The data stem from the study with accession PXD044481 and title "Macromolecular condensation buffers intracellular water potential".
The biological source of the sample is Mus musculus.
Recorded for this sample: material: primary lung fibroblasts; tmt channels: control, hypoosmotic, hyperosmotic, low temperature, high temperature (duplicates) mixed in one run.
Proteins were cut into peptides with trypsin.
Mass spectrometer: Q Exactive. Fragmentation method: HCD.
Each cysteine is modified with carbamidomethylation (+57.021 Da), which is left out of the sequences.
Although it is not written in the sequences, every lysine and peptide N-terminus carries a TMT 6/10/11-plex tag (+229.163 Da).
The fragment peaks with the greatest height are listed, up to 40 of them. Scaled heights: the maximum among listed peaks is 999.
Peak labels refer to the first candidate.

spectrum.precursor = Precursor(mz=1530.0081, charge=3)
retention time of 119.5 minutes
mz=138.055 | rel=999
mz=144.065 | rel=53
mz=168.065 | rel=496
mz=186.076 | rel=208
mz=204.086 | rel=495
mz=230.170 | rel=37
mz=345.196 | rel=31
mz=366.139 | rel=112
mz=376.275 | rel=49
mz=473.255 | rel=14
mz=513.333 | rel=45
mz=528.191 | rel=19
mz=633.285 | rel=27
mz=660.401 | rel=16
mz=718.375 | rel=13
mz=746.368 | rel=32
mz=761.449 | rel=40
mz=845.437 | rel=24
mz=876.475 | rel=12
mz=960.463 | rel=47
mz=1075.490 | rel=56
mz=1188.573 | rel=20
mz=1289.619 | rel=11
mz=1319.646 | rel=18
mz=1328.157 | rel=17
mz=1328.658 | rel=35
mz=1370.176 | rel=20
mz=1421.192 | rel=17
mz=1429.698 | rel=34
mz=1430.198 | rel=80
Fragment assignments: 376.275 [y1] | 513.333 [y2] | 660.401 [y3] | 761.449 [y4] | 876.475 [y5] | 345.196 [b1] | 473.255 [b2] | 633.285 [b3] | 746.368 [b4] | 845.437 [b5] | 960.463 [b6] | 1075.490 [b7] | 1188.573 [b8] | 1289.619 [b9] | 718.375 [a4] | 138.055 [HexNAc fragment] | 144.065 [HexNAc fragment] | 168.065 [HexNAc-2H2O] | 186.076 [HexNAc-H2O] | 204.086 [HexNAc] | 366.139 [HexHexNAc] | 528.191 [Hex2HexNAc] | 1328.157 [Y0++] | 1429.698 [Y1++] | 230.170 [tag ion] | 1328.658 [Y0++ 13C] | 1430.198 [Y1++ 13C]
Ranked matches:
1) DQCIVDDITYNVNDTFHK carrying about 1931 Da of N-glycan of unsettled composition, taking the precursor as the M+2 isotope peak - 0.90